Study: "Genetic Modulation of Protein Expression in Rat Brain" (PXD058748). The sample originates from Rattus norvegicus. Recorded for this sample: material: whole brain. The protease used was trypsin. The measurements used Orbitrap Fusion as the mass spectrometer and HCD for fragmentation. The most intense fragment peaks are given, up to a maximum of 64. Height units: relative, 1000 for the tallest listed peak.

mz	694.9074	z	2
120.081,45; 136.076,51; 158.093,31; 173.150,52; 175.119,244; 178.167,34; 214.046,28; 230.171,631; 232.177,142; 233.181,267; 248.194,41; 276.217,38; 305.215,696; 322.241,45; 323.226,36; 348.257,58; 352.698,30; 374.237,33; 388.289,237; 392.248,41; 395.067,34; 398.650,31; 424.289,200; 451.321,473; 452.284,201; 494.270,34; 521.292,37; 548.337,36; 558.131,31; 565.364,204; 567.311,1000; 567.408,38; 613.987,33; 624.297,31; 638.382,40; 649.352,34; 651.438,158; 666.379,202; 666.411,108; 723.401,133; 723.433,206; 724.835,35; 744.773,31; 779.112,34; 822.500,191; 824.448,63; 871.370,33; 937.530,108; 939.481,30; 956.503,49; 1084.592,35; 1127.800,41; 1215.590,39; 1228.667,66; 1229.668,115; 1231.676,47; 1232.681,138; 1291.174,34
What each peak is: 451.32: y1 +K(+304.21), 565.36: y2 +N, 666.41: y3 +T, 723.43: y4 +G, 822.50: y5 +V, 937.53: y6 +D, 452.28: b1 +(+304.21)-F, 567.31: b2 +D, 666.38: b3 +V, 723.40: b4 +G, 824.45: b5 +T, 548.34: y2-NH3, 424.29: a1, 638.38: a3, 120.08: F immonium, 305.22: tag ion
Top candidate: (+304.21)-FDVGTNK(+304.21)
Reliability: almost certain
PTMs: a TMTpro tag on the N-terminus and a TMTpro tag on K7
Chemical formula: C50[13C]14H103N11[15N]4O18
Theoretical neutral mass: 1387.7957 Da
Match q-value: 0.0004
Protein: Phosphatidylinositol 4,5-bisphosphate 5-phosphatase A (Inpp5j, Q9JMC1)
Residues whose order the peaks leave open: none